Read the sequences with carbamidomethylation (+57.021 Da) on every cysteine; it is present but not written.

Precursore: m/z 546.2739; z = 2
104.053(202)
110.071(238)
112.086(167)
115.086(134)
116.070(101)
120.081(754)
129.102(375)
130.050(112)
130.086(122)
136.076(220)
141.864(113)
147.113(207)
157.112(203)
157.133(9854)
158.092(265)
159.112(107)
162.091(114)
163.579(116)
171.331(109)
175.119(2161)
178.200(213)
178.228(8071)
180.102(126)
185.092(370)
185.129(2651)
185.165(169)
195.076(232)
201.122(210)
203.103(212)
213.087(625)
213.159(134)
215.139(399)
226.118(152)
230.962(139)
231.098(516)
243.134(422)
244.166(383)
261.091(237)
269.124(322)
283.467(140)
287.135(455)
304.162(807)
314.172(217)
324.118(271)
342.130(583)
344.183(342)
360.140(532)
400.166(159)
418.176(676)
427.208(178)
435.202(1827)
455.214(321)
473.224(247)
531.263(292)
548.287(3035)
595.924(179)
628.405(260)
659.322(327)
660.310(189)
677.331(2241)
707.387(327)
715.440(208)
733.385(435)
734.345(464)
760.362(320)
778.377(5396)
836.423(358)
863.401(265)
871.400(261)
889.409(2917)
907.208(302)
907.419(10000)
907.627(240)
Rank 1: AIETELMER, 0.99
Mods: none; Formula: C45H78N12O17S; Theoretical neutral mass: 1090.5329 Da; Order taken from the database: A1-I2
Annotated peaks:
y7 907.419
a2 157.133
y6 778.377
y4 548.287
y7-H2O 889.409
b2 185.129
y5 677.331
y1 175.119
y3 435.202
y2 304.162
y3-NH3 418.176
internal ET-H2O 213.087
internal ETE-H2O 342.130
internal ETE 360.140
internal ET 231.098
y2-NH3 287.135
internal IE 243.134
internal IE-CO 215.139
internal IET 344.183
y5-H2O 659.322
y6-H2O 760.362
y4-NH3 531.263
y1-NH3 158.092
internal IETE 473.224
internal ME 261.091
b3 314.172
internal ET-CO 203.103
immonium M 104.053
immonium R-NH3 112.086

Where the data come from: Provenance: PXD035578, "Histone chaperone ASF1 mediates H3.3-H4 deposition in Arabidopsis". Source species: Arabidopsis thaliana. Experimental condition: strain: Col-0; method: IP-MS, 140 min gradient, Orbitrap. The proteins were cleaved with trypsin. Fragmentation method: HCD.